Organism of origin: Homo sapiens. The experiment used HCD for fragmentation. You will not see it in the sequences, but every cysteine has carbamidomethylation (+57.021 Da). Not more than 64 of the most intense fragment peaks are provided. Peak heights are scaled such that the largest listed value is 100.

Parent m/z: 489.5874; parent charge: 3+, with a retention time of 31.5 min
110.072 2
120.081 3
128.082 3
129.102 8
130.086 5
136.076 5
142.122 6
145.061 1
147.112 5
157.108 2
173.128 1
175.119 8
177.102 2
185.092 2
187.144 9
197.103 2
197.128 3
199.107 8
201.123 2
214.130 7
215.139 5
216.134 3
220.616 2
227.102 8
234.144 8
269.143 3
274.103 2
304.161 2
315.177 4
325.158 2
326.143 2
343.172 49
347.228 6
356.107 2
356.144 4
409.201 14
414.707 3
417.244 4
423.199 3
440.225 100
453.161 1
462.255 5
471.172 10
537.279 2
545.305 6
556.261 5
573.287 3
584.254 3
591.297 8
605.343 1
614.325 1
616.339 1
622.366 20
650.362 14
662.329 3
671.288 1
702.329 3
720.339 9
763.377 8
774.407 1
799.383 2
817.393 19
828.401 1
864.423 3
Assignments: 147.11 y_1 | 234.14 y_2 | 347.23 y_3 | 462.26 y_4 | 591.30 y_5 | 720.34 y_6 | 817.39 y_7 | 409.20 y_7++ | 214.13 b_2 | 343.17 b_3 | 440.23 b_4 | 220.62 b_4++ | 537.28 b_5 | 269.14 b_5++ | 650.36 b_6 | 129.10 y_1-H2O | 130.09 y_1-NH3 | 216.13 y_2-H2O | 573.29 y_5-H2O | 702.33 y_6-H2O | 799.38 y_7-H2O | 197.10 b_2-NH3 | 325.16 b_3-H2O | 326.14 b_3-NH3 | 423.20 b_4-NH3 | 315.18 a_3 | 622.37 a_6 | 173.13 internal-LS-CO | 199.11 internal-EP-CO | 201.12 internal-LS | 227.10 internal-EP | 356.14 internal-PEE | 471.17 internal-PEED | 584.25 internal-PEEDL | 671.29 internal-PEEDLS
Candidate: RGEPPLPEEDLSK
How sure: 99%
PTMs: none; Calculated monoisotopic mass: 1465.7413 Da; Precursor mass error: -0.6 ppm; Share of listed intensity explained: 78%; Taxon: Homo sapiens; Measured neutral mass: 1465.740 Da; Order taken from the database: R1-G2